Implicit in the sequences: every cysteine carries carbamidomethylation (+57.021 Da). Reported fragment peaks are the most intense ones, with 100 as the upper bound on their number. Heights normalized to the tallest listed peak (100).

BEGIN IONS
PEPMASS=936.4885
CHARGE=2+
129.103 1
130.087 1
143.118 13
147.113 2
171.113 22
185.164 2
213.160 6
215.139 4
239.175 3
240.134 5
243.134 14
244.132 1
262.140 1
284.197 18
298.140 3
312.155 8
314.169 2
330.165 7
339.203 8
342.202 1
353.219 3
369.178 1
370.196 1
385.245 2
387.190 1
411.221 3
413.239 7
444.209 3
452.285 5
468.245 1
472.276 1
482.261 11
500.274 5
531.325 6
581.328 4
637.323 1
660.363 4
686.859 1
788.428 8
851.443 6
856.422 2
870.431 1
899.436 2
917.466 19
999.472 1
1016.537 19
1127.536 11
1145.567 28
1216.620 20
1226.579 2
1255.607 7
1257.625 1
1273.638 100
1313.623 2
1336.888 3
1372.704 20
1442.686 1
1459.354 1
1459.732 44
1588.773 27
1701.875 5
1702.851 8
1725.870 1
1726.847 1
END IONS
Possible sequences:
- AVLESVGAEVEQERLDK (99%)
Formula: C79H134N22O30 | Precursor mass error: -0.6 ppm | Matched intensity: 84% | Protein match: 60S acidic ribosomal protein P2 (BJF96_g7785, A0A2J8BW35) | Neutral mass: 1870.962 Da | Stretches of unproven order: A1-V2, R14-L15
Annotation:
147.11,y1 +K
262.14,y2 +D
531.33,y4 +RL
660.36,y5 +E
788.43,y6 +Q
917.47,y7 +E
1016.54,y8 +V
1145.57,y9 +E
1216.62,y10 +A
1273.64,y11 +G
637.32,y11++
1372.70,y12 +V
686.86,y12++
1459.73,y13 +S
1588.77,y14 +E
1701.88,y15 +L
851.44,y15++
171.11,b2 +AV
284.20,b3 +L
413.24,b4 +E
500.27,b5 +S
1725.87,b16
129.10,y1-H2O
130.09,y1-NH3
244.13,y2-H2O
482.26,b5-H2O
581.33,b6-H2O
143.12,a2
385.25,a4
472.28,a5
185.16,int VL-CO
213.16,int VL
215.14,int LE-CO
243.13,int LE
312.16,int LES-H2O
330.17,int LES
342.20,int VLE

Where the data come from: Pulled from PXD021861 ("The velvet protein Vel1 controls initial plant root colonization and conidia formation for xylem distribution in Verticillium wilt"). This one is from Verticillium dahliae JR2. The sample: strain: JR2; material: mycelium; medium: potato dextrose medium; time: 72 h growth; extract: GFP-Trap affinity pull-down. Cleaved with trypsin. Analysis was carried out on Q Exactive HF. Charge deconvolution was applied to those fragments whose charge was readable.